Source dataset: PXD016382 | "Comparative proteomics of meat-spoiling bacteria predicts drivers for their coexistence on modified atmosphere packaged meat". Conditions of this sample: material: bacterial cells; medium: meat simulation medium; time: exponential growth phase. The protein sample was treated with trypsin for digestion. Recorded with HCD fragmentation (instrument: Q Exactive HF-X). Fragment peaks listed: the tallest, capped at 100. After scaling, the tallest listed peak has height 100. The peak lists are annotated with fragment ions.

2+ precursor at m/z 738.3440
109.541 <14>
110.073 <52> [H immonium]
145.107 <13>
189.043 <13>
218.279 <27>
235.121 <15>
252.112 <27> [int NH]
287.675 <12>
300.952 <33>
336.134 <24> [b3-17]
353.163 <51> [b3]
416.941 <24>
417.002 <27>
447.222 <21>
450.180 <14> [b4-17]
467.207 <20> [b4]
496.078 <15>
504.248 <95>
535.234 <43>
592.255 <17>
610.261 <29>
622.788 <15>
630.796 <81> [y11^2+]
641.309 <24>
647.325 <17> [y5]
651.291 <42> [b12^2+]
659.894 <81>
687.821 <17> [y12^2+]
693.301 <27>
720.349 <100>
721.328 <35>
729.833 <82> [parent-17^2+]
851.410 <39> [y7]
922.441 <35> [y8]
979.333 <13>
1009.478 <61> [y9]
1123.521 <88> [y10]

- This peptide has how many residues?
  13 residues long.

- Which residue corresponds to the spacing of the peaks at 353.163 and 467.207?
  The match is asparagine (N): gap 114.044, residue mass 114.043.

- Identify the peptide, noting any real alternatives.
  TNHNSAGFTNQER - 99%

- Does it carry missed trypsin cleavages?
  It has none.

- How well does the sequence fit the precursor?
  The calculated m/z comes out at 738.3347, for an error of +12.5 ppm.

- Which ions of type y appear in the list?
  y5, y7, y8, y9, y10, y11 and y12.